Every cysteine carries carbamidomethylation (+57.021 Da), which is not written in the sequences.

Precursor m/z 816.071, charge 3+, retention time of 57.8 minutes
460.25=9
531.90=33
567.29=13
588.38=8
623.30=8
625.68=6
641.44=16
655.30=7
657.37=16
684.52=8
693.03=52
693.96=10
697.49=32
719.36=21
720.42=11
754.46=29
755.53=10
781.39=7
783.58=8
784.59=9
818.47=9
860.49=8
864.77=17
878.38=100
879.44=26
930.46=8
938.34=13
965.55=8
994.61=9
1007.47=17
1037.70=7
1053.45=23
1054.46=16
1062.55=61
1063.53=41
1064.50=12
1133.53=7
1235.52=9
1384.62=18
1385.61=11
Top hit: AWRDPALQDPYAPFVMQSPTR
Assignment confidence: 99%
Lower-ranked matches: none in contention
Elemental formula: C111H164N30O31S; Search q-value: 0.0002
Assignments: 460.25 = y4, 588.38 = y5, 719.36 = y6, 818.47 = y7, 965.55 = y8, 1062.55 = y9, 531.90 = y9^2, 1133.53 = y10, 697.49 = y12^2, 938.34 = b8, 1053.45 = b9, 657.37 = b11^2, 1384.62 = b12, 693.03 = b12^2, 864.77 = b15^2, 1037.70 = b18^2, 720.42 = y6 M+1, 1054.46 = b9 M+1, 1063.53 = y9 M+1, 1385.61 = b12 M+1

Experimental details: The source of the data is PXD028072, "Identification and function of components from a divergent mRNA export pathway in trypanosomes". Organism of origin: Trypanosoma cruzi Dm28c. Sample conditions: strain: Dm28c; genotype: wild type. Proteolytic enzyme: trypsin. The spectra were recorded on LTQ Orbitrap XL ETD. Fragment tolerance: 0.5 m/z.